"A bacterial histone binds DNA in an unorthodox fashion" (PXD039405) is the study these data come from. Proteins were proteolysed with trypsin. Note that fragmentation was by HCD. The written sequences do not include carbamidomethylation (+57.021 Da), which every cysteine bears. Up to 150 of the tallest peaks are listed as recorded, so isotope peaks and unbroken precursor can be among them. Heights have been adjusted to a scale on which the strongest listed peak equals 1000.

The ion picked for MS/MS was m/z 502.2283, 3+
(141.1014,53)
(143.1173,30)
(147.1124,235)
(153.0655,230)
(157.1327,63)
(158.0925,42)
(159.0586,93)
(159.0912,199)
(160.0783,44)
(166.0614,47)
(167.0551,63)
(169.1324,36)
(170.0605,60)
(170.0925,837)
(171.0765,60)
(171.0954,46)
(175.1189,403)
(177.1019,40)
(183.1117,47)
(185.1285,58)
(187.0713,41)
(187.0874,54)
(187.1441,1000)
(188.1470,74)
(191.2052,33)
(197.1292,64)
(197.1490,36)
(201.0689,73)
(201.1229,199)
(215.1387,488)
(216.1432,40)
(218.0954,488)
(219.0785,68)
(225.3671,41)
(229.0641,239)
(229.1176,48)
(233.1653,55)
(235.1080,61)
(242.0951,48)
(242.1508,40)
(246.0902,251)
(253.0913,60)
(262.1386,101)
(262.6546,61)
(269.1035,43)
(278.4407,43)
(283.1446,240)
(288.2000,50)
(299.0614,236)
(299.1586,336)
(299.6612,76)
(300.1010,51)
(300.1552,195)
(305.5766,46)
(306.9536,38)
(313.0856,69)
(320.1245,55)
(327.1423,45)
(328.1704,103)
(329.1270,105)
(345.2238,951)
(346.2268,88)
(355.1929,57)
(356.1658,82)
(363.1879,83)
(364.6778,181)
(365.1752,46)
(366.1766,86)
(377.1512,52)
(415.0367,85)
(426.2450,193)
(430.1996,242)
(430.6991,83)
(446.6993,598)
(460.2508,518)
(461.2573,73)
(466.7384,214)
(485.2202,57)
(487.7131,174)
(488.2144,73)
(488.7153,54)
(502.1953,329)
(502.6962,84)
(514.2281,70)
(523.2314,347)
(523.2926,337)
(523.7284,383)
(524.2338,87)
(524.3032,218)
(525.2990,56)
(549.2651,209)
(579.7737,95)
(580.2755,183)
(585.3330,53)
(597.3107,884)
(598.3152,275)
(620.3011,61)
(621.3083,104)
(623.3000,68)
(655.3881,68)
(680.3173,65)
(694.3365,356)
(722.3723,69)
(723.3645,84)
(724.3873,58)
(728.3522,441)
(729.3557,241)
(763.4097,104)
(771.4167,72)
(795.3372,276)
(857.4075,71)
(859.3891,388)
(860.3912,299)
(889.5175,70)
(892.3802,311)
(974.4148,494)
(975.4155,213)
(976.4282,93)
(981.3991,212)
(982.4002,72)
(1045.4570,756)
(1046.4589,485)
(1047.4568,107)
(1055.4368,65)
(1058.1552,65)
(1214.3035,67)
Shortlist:
- NMTLADMMHDGLR - 99%
Mods: none | Chemical formula: C60H101N19O20S3 | Calculated monoisotopic mass: 1503.6632 Da | Backbone bonds with an ion: 11 of 12
Peak labels: 187.1441 internal-TL-CO | 345.2238 y3 | 597.3107 y5 | 1045.4570 y9 | 460.2508 y4 | 974.4148 y8 | 218.0954 a2 | 215.1387 internal-TL | 1046.4589 y9 M+1 | 728.3522 y6 | 175.1189 y1 | 859.3891 y7 | 523.7284 y9^2+ M+1 | 523.2314 y9^2+ | 299.1586 y5^2+ | 860.3912 y7 M+1 | 598.3152 y5 M+1 | 246.0902 b2 | 430.1996 y7^2+ | 729.3557 y6 M+1 | 229.0641 b2-NH3 | 975.4155 y8 M+1 | 300.1552 internal-LAD | 364.6778 y6^2+ | 487.7131 y8^2+ | 1047.4568 y9 M+2 | 329.1270 b3-H2O | 579.7737 y10^2+ | 346.2268 y3 M+1 | 524.2338 y9^2+ M+2 | 430.6991 y7^2+ M+1 | 356.1658 y6-NH3^2+ | 299.6612 y5^2+ M+1 | 188.1470 internal-TL-CO M+1 | 488.2144 y8^2+ M+1 | 461.2573 y4 M+1 | 514.2281 b5-NH3 | 197.1292 internal-TL-H2O | 157.1327 internal-LA-CO | 253.0913 internal-HD | 185.1285 internal-LA | 488.7153 y8^2+ M+2 | 288.2000 y2 | 158.0925 y1-NH3 | 187.0713 internal-AD | 216.1432 internal-TL M+1